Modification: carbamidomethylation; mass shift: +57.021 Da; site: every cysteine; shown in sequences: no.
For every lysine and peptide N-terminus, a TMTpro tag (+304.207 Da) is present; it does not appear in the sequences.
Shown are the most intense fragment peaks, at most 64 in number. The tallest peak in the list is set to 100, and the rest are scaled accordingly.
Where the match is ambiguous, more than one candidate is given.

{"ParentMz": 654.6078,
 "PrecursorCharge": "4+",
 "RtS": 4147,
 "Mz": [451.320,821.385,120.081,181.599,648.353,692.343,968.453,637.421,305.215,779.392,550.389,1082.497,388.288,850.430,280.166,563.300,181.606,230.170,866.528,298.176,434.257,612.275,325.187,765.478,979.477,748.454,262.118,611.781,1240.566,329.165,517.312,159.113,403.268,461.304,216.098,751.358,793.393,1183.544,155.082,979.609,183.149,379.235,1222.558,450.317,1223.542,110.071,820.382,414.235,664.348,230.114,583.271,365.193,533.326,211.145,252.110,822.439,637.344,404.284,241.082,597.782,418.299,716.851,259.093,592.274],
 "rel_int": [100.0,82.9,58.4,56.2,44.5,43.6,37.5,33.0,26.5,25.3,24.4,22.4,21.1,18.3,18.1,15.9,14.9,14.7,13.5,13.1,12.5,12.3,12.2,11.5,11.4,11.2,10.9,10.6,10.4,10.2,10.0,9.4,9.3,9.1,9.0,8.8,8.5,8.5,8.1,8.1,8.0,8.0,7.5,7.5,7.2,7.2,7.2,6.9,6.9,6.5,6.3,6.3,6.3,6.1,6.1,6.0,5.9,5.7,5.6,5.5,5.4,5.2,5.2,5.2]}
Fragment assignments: 451.320 (y1 +K), 550.389 (y2 +V), 637.421 (y3 +S), 765.478 (y4 +Q), 866.528 (y5 +T), 979.609 (y6 +L), 434.257 (b1 +E), 563.300 (b2 +E), 692.343 (b3 +E), 821.385 (b4 +E), 968.453 (b5 +F), 1082.497 (b6 +N), 1183.544 (b7 +T), 1240.566 (b8 +G), 748.454 (y4-NH3), 1222.558 (b8-H2O), 1223.542 (b8-NH3), 664.348 (a3), 793.393 (a4), 155.082 (int(GP)), 183.149 (int(PL-CO)), 211.145 (int(PL)), 216.098 (int(NT)), 230.114 (int(TQ)), 241.082 (int(EE-H2O)), 259.093 (int(EE)), 262.118 (int(FN)), 280.166 (int(PLS-H2O)), 298.176 (int(PLS)), 120.081 (imm. F), 305.215 (tag ion)
Peptide: EEEEFNTGPLSVLTQSVK
Match probability: 99%
Modifications: only the fixed ones | Chemical formula: C103[13C]14H189N23[15N]4O39 | Calculated monoisotopic mass: 2614.3987 Da | Bonds covered: 14 of 17 | Source protein: Small nuclear ribonucleoprotein Sm D2 (Snrpd2, P62317) | Protein positions: 20-37 | Order not fixed by the main ion series: P9-V12

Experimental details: Sample source (organism): Mus musculus. The study develops a luminescence-based high-throughput assay for GLUT4 translocation and identifies a small-molecule insulin sensitizer that acts through Unc119 proteins, independently of PPAR. Proteomics samples were TMTpro 16-plex labelled, pooled and fractionated, so each run holds a mix of conditions. Experimental condition: multiplex: pooled TMTpro-16plex channels of mixed experimental conditions. Enzyme used for proteolysis: trypsin. How were the spectra acquired? On Orbitrap Eclipse, using HCD.